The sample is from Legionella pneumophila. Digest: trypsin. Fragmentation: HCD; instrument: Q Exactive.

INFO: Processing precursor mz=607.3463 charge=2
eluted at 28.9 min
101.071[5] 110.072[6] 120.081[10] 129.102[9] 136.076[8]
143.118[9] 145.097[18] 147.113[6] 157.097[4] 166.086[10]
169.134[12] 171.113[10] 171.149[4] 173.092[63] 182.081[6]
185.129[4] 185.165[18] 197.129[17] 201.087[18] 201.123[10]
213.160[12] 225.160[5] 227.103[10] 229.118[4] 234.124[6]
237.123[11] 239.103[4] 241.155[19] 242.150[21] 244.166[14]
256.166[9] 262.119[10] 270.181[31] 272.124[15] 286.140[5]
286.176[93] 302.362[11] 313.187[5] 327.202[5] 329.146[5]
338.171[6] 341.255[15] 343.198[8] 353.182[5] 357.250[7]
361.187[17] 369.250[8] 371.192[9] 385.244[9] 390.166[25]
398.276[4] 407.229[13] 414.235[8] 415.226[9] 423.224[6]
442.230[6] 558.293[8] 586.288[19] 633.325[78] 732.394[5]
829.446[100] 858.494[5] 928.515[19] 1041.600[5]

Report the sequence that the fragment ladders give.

Converting the precursor at m/z 607.3463 (2+) to neutral mass gives 1212.678 Da.

y ions in order from the C-terminus, measured from water plus a proton (19.018):
y1 147.113: +128.095 = K
y2 244.166: +97.053 = P
y3 407.229: +163.063 = Y
y5 633.325: +226.096 = a gap that could be E + P
y6 732.394: +99.069 = V
y7 829.446: +97.052 = P
y8 928.515: +99.069 = V
y9 1041.600: +113.085 = L/I
From the last y ion to the whole peptide (MH+): 172.09 = a gap that could be A + T

The b ions, taken from the N-terminus, build up from a proton (1.007):
b2 173.092: +172.085 = a gap that could be A + T
b3 286.176: +113.084 = L/I
b4 385.244: +99.068 = V

Reading, N- to C-terminus: [172.085]LVPV[226.096]YPK (unresolved stretches are given as masses). I and L are not distinguished.

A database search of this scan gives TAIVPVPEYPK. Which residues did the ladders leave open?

172.085 Da is TA, whose residues add up to 172.085.
226.096 Da is PE, whose residues add up to 226.095.
Calculated mass 1212.675 Da; observed 1212.678 Da.

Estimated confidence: 0.99
Marked peaks: 129.102 y1-H2O | 136.076 Y immonium | 145.097 a2 | 147.113 y1 | 169.134 internal VP-CO | 173.092 b2 | 185.129 internal AI | 185.165 internal IV-CO | 197.129 internal VP | 213.160 internal IV | 227.103 internal PE | 244.166 y2 | 286.176 b3 | 357.250 a4 | 385.244 b4 | 390.166 internal PEY | 407.229 y3 | 415.226 y7++ | 423.224 internal PVPE | 586.288 internal PVPEY | 633.325 y5 | 732.394 y6 | 829.446 y7 | 928.515 y8 | 1041.600 y9